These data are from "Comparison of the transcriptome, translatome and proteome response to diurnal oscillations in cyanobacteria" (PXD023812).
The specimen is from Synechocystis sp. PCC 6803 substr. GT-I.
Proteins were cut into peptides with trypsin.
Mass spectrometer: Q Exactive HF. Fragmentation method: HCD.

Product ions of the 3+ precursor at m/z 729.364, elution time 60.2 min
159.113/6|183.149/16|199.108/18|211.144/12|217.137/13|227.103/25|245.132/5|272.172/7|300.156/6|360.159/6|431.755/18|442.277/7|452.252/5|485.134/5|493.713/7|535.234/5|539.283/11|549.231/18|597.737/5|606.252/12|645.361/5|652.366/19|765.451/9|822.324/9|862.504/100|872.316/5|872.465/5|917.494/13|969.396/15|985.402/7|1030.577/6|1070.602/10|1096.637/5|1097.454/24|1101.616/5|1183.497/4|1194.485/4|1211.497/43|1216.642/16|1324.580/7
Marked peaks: 452.252 [y4] | 539.283 [y5] | 652.366 [y6] | 765.451 [y7] | 862.504 [y8] | 431.755 [y8 2+] | 227.103 [b2] | 822.324 [b7] | 969.396 [b8] | 1097.454 [b9] | 549.231 [b9 2+] | 1211.497 [b10] | 606.252 [b10 2+] | 1324.580 [b11] | 597.737 [b10-NH3 2+] | 199.108 [a2] | 1183.497 [a10] | 183.149 [int IP-CO] | 211.144 [int IP] | 300.156 [int ALD] | 645.361 [int PILSYA]
Suggested sequence: (+26.02)-EALDDHDFQNIPILSYAAK
Conf.: highly likely
PTMs: an acetaldehyde adduct on the N-terminus | Backbone bonds with an ion: 10 of 18 | Organism: Synechocystis sp. | Precursor neutral mass: 2185.070 Da